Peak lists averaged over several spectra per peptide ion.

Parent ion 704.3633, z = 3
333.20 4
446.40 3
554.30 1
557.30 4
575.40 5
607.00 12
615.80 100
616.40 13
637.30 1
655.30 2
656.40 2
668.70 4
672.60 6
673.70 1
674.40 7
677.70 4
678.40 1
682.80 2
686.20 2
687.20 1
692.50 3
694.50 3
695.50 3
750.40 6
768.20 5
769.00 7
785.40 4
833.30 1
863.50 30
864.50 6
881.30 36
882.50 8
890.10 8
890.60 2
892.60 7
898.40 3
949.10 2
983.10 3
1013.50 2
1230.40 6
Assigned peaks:
615.80	y(11)++
881.30	b(16)-H2O++ or b(8)
863.50	b(8)-H2O
607.00	y(11)-H2O++
890.10	b(16)++
674.40	y(6)
769.00	b(14)++
892.60	y(16)++
864.50	b(8)-H2O isotope
750.40	b(7)-H2O
672.60	y(12)++
575.40	y(5)
333.20	y(3)
785.40	y(7)-NH3
557.30	y(5)-H2O
446.40	y(4)
983.10	b(18)++
949.10	y(17)++
Best hit: ITIPDDLIPEDSQVEIDAK
ID confidence: firm
Modifications: none
Source protein: Uracil-regulated protein 1 (urg1, Q9US41)
Order not shown by the fragments: I1-T2, P4-L7, P9-Q13, D17-A18

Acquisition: The sample was taken from Schizosaccharomyces pombe. MS/MS fragmentation: CID. The fragment scans are low resolution (about ±0.5 m/z).